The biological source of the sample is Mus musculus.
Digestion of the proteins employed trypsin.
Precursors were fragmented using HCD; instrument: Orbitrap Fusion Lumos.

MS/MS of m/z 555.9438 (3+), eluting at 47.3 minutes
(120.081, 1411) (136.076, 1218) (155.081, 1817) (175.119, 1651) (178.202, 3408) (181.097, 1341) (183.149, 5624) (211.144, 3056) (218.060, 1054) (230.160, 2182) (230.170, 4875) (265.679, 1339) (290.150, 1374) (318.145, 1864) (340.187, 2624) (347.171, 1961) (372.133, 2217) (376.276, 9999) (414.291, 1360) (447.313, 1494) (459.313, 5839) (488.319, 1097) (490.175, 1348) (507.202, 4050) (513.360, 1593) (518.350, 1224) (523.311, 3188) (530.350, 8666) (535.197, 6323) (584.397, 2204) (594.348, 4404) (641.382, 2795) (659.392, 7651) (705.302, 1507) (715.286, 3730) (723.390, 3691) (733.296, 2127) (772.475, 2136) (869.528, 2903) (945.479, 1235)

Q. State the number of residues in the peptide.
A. 13 residues long.

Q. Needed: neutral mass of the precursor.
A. 1664.810 Da, from (m/z − 1.00728) × 3.

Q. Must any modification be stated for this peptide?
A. Modified: yes (carbamidomethylation on C1, oxidation on M12 and a TMT 6/10/11-plex tag on K13).

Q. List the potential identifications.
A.
* C(cam)GPGYPTPLEAM(ox)K(tmt) (0.99)

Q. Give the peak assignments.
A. 136.076 [immonium Y], 218.060 [b2], 230.170 [tag ion], 318.145 [internal-PGY], 340.187 [internal-PLE], 372.133 [b4], 376.276 [y1], 459.313 [y2-CH4SO], 507.202 [a5], 523.311 [y2], 530.350 [y3-CH4SO], 535.197 [b5], 594.348 [y3], 659.392 [y4-CH4SO], 705.302 [a7], 715.286 [b7-H2O], 723.390 [y4], 733.296 [b7], 772.475 [y5-CH4SO], 869.528 [y6-CH4SO]

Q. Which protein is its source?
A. Selenium-binding protein 2 (Selenbp2, Q63836), residues 8 to 20.